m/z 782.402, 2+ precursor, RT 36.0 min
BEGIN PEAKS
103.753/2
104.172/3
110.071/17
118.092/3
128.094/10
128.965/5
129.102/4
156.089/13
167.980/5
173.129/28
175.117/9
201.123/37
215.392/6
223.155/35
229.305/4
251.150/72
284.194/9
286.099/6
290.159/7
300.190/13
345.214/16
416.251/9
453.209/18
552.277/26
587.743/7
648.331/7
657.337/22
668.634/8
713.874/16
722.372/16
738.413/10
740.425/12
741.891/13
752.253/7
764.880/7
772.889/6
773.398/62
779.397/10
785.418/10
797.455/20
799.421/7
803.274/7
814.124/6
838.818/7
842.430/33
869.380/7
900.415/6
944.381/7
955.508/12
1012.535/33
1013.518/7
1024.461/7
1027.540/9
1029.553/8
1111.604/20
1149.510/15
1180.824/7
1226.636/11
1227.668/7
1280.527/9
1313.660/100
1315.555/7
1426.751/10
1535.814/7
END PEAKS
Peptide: HLSDVGIGHLAGMTR
Reliability: secure
PTMs: none
Intensity explained: 65%
Bond coverage: 10 of 14
Observed mass: 1562.789 Da
Fragment annotation:
BEGIN PEAKS
103.753/2 (?)
104.172/3 (?)
110.071/17 (Imm-H)
118.092/3 (?)
128.094/10 (?)
128.965/5 (?)
129.102/4 (?)
156.089/13 (?)
167.980/5 (?)
173.129/28 (int. LS-CO)
175.117/9 (y1)
201.123/37 (int. LS)
215.392/6 (?)
223.155/35 (a2)
229.305/4 (?)
251.150/72 (b2)
284.194/9 (?)
286.099/6 (?)
290.159/7 (?)
300.190/13 (?)
345.214/16 (?)
416.251/9 (?)
453.209/18 (b4)
552.277/26 (b5)
587.743/7 (?)
648.331/7 (y13-H2O^2)
657.337/22 (y13^2)
668.634/8 (?)
713.874/16 (y14^2)
722.372/16 (b7)
738.413/10 (?)
740.425/12 (?)
741.891/13 (?)
752.253/7 (?)
764.880/7 (?)
772.889/6 (?)
773.398/62 (precursor-H2O^2)
779.397/10 (b8)
785.418/10 (y7)
797.455/20 (?)
799.421/7 (?)
803.274/7 (?)
814.124/6 (?)
838.818/7 (?)
842.430/33 (y8)
869.380/7 (?)
900.415/6 (?)
944.381/7 (?)
955.508/12 (y9)
1012.535/33 (y10)
1013.518/7 (?)
1024.461/7 (?)
1027.540/9 (?)
1029.553/8 (b10)
1111.604/20 (y11)
1149.510/15 (?)
1180.824/7 (?)
1226.636/11 (y12)
1227.668/7 (?)
1280.527/9 (?)
1313.660/100 (y13)
1315.555/7 (?)
1426.751/10 (y14)
1535.814/7 (?)
END PEAKS

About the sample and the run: Experimental condition: run type: standard. Note that fragmentation was by HCD. Sample: chemically synthesised peptides.